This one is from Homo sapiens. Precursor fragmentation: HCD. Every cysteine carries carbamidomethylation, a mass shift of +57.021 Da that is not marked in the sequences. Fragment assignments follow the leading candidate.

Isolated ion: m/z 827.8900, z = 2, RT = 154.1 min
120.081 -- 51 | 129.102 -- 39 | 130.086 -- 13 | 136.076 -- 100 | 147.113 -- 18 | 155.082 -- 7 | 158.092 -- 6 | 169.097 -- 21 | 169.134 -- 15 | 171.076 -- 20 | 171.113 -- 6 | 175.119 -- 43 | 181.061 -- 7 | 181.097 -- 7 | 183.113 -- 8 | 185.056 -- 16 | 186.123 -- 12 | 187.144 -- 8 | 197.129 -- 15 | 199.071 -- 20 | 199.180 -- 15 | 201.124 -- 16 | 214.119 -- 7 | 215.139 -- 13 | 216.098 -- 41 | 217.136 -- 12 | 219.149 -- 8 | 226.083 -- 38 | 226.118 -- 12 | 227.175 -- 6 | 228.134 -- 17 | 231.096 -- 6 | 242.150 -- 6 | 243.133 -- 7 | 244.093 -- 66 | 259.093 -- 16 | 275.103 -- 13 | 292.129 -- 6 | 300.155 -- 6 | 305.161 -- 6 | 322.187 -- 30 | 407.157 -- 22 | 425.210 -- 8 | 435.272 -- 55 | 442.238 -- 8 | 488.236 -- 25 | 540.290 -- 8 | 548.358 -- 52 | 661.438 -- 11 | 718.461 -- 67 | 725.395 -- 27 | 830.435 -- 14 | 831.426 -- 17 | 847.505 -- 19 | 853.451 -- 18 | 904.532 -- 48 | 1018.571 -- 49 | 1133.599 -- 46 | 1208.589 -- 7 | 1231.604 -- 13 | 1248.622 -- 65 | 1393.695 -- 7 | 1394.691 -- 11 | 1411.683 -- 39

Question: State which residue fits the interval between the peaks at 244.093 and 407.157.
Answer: Observed difference: 163.064. Matching residue: tyrosine (Y). Residue mass: 163.063.

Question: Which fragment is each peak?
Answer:
175.119	y1 +R
322.187	y2 +F
435.272	y3 +L
548.358	y4 +I
661.438	y5 +I
718.461	y6 +G
847.505	y7 +E
904.532	y8 +G
1018.571	y9 +N
1133.599	y10 +D
1248.622	y11 +D
1411.683	y12 +Y
244.093	b2 +NE
407.157	b3 +Y
158.092	y1-NH3
305.161	y2-NH3
1231.604	y11-NH3
226.083	b2-H2O
216.098	a2
171.113	int GI
199.180	int II-CO
227.175	int II
300.155	int EGI
120.081	imm. F
136.076	imm. Y

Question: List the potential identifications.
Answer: NEYDDNGEGIILFR (prob. 99%)